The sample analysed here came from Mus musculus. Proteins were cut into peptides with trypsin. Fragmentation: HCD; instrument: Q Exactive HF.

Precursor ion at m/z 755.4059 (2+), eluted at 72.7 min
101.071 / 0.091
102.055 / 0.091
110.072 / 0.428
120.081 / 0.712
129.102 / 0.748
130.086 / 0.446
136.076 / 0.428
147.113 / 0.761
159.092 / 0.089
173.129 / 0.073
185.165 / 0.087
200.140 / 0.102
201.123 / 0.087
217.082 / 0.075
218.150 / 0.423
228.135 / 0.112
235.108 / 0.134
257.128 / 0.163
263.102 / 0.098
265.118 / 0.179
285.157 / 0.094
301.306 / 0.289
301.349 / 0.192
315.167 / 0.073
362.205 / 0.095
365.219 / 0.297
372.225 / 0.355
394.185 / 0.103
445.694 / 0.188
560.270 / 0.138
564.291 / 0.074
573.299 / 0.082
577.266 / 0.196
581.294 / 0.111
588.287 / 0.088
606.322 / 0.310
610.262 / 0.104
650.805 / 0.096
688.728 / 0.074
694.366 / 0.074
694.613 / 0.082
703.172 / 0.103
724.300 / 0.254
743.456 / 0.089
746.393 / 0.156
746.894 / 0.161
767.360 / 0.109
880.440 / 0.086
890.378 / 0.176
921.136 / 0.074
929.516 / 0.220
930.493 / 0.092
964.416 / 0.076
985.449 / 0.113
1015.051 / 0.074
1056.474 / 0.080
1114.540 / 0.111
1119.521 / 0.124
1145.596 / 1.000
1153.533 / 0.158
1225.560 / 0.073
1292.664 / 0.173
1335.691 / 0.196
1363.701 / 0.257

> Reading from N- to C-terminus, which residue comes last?
Lysine (K)

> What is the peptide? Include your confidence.
AGVVRFLGETDFAK
Match confidence: high

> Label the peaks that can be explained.
147.113,y1
218.150,y2
365.219,y3
581.294,y5
767.360,y7
880.440,y8
228.135,b3
743.456,b7
929.516,b9
1145.596,b11
573.299,b11 2+
1292.664,b12
1363.701,b13
129.102,y1-H2O
130.086,y1-NH3
201.123,y2-NH3
564.291,b11-H2O 2+
101.071,a2
200.140,a3
746.894,p-NH3 2+
217.082,TD internal
235.108,DF-CO internal
263.102,DF internal
102.055,Imm-E
120.081,Imm-F

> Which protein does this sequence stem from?
CAP-Gly domain-containing linker protein 1 (Clip1, Q922J3), residues 224 to 237.

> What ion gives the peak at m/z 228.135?
The ion at m/z 228.135 is b3, corresponding to the first 3 residues (AGV), charge 1+.